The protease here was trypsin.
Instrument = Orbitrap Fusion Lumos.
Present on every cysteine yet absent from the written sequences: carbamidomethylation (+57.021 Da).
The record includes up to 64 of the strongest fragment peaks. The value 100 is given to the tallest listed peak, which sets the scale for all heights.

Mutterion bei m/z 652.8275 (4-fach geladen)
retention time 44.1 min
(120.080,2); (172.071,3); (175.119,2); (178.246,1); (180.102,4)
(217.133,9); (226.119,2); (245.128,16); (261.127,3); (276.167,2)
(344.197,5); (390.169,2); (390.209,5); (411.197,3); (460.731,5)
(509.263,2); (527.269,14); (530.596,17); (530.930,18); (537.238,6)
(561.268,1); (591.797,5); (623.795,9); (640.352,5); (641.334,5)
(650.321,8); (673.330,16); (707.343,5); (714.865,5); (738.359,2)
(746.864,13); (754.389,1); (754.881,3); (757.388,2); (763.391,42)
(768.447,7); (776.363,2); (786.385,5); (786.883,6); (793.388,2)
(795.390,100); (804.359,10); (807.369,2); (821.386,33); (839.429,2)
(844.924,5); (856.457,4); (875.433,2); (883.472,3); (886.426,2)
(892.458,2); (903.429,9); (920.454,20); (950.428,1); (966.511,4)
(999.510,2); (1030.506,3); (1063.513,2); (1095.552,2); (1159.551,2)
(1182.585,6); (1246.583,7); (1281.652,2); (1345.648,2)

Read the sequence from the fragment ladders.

The precursor is at m/z 652.8275, its charge is 4+, and its neutral mass is 2607.281 Da.

y ions, from the C-terminus, starting at water plus a proton (19.018):
y1 175.119: +156.101 = R
y2 276.167: +101.048 = T
y3 390.209: +114.042 = N
y4 527.269: +137.060 = H
y5 640.352: +113.083 = L/I
y6 768.447: +128.095 = K
y7 883.472: +115.025 = D
y8 1030.506: +147.034 = M(+15.99)
y9 1159.551: +129.045 = E
y10 1246.583: +87.032 = S
y11 1345.648: +99.065 = V
Delta mass, final y ion to intact peptide (MH+): 1262.64 = an unresolved gap

b series from the N-terminal end, starting value H+ (1.007):
b2 261.127: +260.120 = a mass that would fit L/I + M(+15.99), or P + Y
b3 390.169: +129.042 = E
b4 537.238: +147.069 = F
b5 650.321: +113.083 = L/I
b6 707.343: +57.022 = G
b7 821.386: +114.043 = N
b8 920.454: +99.068 = V

From b 920.454, y 1345.648 and the neutral mass: 343.19 = an unresolved gap

Reading, N- to C-terminus: (260.120 Da)EFLGNV(343.19 Da)VSEM(+15.99)DKLHNTR (unresolved stretches are given as masses). L is written for L/I.

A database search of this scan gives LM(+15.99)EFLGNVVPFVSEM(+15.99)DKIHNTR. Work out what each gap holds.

Gap 260.120 -> LM(+15.99) (260.119)
Gap 343.19 -> VPF (343.190)
Total: 2607.283 Da calculated, 2607.281 Da from the precursor.

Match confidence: 99%
What each peak is: 120.080 -> F immonium, 172.071 -> int(GN), 175.119 -> y(1), 217.133 -> int(PF-CO), 245.128 -> int(PF), 261.127 -> b(2), 276.167 -> y(2), 344.197 -> int(VPF), 390.169 -> b(3), 390.209 -> y(3), 509.263 -> y(4)-H2O, 527.269 -> y(4), 530.596 -> y(13)+++, 530.930 -> y(13)+++ M+1, 537.238 -> b(4), 591.797 -> y(10)-CH4SO++, 623.795 -> y(10)++, 640.352 -> y(5), 641.334 -> y(11)-CH4SO++, 650.321 -> b(5), 673.330 -> y(11)++, 707.343 -> b(6), 714.865 -> y(12)-CH4SO++, 746.864 -> y(12)++, 757.388 -> b(7)-CH4SO, 763.391 -> y(13)-CH4SO++, 768.447 -> y(6), 786.385 -> y(13)-H2O++, 786.883 -> y(13)-NH3++, 793.388 -> a(7), 795.390 -> y(13)++, 804.359 -> b(7)-NH3, 821.386 -> b(7), 844.924 -> y(14)++, 856.457 -> b(8)-CH4SO, 883.472 -> y(7), 892.458 -> a(8), 903.429 -> b(8)-NH3, 920.454 -> b(8), 966.511 -> y(8)-CH4SO, 1030.506 -> y(8), 1095.552 -> y(9)-CH4SO, 1159.551 -> y(9), 1182.585 -> y(10)-CH4SO, 1246.583 -> y(10), 1281.652 -> y(11)-CH4SO, 1345.648 -> y(11)